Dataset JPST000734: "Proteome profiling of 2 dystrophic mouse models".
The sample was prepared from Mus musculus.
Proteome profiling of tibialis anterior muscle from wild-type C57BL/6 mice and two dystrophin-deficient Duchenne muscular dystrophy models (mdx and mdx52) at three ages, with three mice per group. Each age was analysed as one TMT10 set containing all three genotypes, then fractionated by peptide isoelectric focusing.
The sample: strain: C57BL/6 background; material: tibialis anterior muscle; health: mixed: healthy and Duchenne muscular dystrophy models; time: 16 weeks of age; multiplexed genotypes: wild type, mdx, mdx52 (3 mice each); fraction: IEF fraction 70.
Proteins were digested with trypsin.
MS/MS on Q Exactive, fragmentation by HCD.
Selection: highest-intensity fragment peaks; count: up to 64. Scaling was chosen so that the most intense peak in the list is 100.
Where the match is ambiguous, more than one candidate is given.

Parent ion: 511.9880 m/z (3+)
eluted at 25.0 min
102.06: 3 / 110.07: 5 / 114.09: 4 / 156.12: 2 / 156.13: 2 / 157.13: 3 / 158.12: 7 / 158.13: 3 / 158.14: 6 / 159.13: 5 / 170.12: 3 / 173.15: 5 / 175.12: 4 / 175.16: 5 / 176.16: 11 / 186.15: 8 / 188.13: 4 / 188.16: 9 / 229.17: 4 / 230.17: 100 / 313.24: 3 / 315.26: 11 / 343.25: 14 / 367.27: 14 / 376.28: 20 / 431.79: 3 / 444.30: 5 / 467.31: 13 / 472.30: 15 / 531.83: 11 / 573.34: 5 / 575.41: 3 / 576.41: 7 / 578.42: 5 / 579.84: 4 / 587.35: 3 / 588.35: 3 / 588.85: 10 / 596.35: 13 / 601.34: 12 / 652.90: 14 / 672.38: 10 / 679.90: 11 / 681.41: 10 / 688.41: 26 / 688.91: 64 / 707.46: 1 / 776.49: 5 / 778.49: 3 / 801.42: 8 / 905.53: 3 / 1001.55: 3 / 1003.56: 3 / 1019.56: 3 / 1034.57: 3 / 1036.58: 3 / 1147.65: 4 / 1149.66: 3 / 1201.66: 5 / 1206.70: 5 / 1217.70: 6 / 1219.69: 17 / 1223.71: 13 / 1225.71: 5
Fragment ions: 102.06 = imm E, 230.17 = tag ion, 315.26 = a1, 343.25 = b1, 367.27 = y2++, 376.28 = y1, 431.79 = y3++, 444.30 = a2, 467.31 = y4++, 472.30 = b2, 531.83 = y5++, 573.34 = a3, 579.84 = b6++, 587.35 = y6-H2O++, 596.35 = y6++, 601.34 = b3, 672.38 = b4, 801.42 = b5
Candidate sequences:
1. [+229.1629]-LEQ[+0.9840]AEK[+229.1629]K[+229.1629] [99%]
Mods: a TMT 6/10/11-plex tag on the N-terminus, deamidation on Q3, a TMT 6/10/11-plex tag on K6 and a TMT 6/10/11-plex tag on K7
Monoisotopic mass: 1532.9382 Da
Explained intensity: 44%
Bond coverage: 6 of 6
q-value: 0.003
From protein: Tropomyosin beta chain (Tpm2, P58774)
Protein's organism: Mus musculus
Neutral mass: 1532.942 Da
Residues whose order the peaks leave open: none